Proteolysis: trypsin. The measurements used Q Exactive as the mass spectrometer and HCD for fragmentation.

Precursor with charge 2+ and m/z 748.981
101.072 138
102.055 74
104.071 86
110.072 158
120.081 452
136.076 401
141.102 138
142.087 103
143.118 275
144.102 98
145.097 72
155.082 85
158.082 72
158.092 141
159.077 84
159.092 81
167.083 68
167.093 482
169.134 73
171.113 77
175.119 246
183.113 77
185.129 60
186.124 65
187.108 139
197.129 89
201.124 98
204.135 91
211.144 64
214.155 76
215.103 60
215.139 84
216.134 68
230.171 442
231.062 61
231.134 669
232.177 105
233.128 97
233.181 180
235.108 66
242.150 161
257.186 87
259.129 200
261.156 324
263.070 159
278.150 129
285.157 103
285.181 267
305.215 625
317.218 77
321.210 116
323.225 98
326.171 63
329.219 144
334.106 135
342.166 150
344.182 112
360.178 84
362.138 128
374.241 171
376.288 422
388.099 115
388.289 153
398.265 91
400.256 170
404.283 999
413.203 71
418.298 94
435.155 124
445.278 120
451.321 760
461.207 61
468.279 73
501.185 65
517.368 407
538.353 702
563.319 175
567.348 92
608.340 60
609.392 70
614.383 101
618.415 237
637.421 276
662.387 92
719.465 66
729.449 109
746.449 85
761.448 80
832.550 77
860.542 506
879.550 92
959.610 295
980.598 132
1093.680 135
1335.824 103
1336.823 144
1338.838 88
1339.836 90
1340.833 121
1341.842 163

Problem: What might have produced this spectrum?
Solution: (+304.21)-VLTELVSK(+304.21)
ID confidence: 99%
Could also be: nothing close

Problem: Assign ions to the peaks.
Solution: 102.055 is imm(E), 305.215 is tag ion, 326.171 is int(LTE-H2O), 344.182 is int(LTE), 376.288 is a1, 404.283 is b1, 451.321 is y1, 517.368 is b2, 538.353 is y2, 618.415 is b3, 637.421 is y3, 729.449 is b4-H2O, 832.550 is a5, 860.542 is b5, 879.550 is y5, 959.610 is b6, 980.598 is y6, 1093.680 is y7